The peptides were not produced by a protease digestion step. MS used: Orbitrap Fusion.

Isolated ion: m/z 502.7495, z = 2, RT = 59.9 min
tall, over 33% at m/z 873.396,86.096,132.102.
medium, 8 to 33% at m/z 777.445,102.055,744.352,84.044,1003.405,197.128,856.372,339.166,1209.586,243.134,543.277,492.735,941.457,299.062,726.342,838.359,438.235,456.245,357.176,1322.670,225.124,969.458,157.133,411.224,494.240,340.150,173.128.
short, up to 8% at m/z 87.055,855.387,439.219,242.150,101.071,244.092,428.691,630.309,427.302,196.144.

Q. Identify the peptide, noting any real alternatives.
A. QLDVSSNEL (0.99)

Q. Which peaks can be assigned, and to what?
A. 873.396 (b8); 86.096 (imm L/I); 132.102 (y1); 102.055 (imm E); 744.352 (b7); 84.044 (imm E-18); 856.372 (b8-17); 339.166 (b3-18); 243.134 (y2-18); 543.277 (b5); 726.342 (b7-18); 438.235 (b4-18); 456.245 (b4); 357.176 (b3); 225.124 (b2-17); 494.240 (precursor-17(2+)); 340.150 (b3-17); 87.055 (imm N); 855.387 (b8-18); 439.219 (b4-17); 242.150 (b2); 101.071 (a1); 244.092 (internal NE); 630.309 (b6)

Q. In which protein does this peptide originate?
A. Leucine-rich repeat and calponin homology domain-containing protein 4 (LRCH4, O75427), residues 163 to 171.

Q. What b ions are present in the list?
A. b2, b3, b4, b5, b6, b7 and b8.

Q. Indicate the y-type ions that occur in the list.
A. y1.